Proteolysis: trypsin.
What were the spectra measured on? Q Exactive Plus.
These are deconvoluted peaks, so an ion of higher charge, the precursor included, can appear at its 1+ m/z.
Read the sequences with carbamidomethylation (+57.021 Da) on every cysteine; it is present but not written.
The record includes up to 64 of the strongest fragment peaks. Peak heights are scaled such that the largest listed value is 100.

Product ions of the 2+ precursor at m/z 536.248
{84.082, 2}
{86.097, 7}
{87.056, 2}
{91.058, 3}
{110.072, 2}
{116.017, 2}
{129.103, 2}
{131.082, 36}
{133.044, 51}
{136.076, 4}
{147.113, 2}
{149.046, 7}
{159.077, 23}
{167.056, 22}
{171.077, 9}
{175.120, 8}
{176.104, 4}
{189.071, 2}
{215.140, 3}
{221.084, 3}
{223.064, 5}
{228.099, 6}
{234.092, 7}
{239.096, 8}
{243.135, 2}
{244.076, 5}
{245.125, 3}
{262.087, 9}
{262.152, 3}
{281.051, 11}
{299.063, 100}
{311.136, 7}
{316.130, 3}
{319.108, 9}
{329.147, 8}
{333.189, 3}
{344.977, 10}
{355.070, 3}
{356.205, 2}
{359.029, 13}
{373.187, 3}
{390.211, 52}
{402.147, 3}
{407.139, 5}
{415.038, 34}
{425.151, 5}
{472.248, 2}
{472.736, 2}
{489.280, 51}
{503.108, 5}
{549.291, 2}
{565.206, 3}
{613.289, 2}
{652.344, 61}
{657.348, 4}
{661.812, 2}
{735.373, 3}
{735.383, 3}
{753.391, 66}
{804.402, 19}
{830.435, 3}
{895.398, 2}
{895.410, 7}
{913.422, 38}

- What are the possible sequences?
  1) SACTYVGASR - high, 99%

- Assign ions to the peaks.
  753.391 y7; 652.344 y6; 390.211 y4; 489.280 y5; 133.044 C(cam) immonium; 913.422 y8; 131.082 a2; 159.077 b2; 319.108 b3; 262.087 internal CT; 175.120 y1; 895.410 y8-H2O; 234.092 internal CT-CO; 407.139 internal CTY-H2O; 244.076 internal CT-H2O; 425.151 internal CTY; 136.076 Y immonium; 262.152 y2; 333.189 y3; 735.383 y7-H2O; 245.125 y2-NH3; 565.206 b5-H2O; 373.187 y4-NH3; 402.147 b4-H2O; 472.248 y5-NH3